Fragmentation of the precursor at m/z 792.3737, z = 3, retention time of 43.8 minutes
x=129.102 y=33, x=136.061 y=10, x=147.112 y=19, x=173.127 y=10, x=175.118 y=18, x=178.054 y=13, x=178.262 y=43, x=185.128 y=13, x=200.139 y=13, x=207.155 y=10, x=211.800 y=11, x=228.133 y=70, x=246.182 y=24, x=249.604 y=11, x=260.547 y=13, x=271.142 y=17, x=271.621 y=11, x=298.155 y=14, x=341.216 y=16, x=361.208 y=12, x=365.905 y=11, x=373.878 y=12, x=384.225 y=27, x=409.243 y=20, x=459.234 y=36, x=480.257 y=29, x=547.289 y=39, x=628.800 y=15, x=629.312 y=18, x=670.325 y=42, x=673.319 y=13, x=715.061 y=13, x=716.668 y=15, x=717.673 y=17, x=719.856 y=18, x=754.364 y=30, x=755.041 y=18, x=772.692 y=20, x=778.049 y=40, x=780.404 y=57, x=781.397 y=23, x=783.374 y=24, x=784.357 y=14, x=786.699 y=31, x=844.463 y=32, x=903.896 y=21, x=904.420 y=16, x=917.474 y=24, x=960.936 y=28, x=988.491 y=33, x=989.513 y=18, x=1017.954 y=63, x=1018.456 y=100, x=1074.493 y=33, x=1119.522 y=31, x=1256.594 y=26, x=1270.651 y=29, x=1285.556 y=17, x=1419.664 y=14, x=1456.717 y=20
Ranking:
  [+43.0058]-ALLNNSHYYHMAHGKDFASR (85%)
  anything else (15%)
Modified residues: carbamylation on the N-terminus
Chemical formula: C104H151N33O30S
Matched intensity: 48%
Cleavages seen: 13 of 19
Species: Mus musculus
Neutral mass: 2374.099 Da
What each peak is: 175.118 y1, 200.139 a2, 228.133 b2, 341.216 b3, 459.234 y8++, 480.257 y4, 628.800 b10++, 716.668 y18+++, 754.364 y19+++, 780.404 y7, 786.699 precursor-NH3+++, 903.896 y15++, 917.474 y8, 960.936 y16++, 988.491 y9, 1017.954 y17++, 1018.456 y17++ iso1, 1074.493 y18++, 1119.522 b9, 1256.594 b10, 1419.664 y12

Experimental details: The sample analysed here came from Mus musculus. Experimental condition: material: kidney; time: adult; extract: 80S ribosome (monosome) proteins. Protein cleavage by trypsin. Instrument = Orbitrap Fusion Lumos; fragmentation = HCD.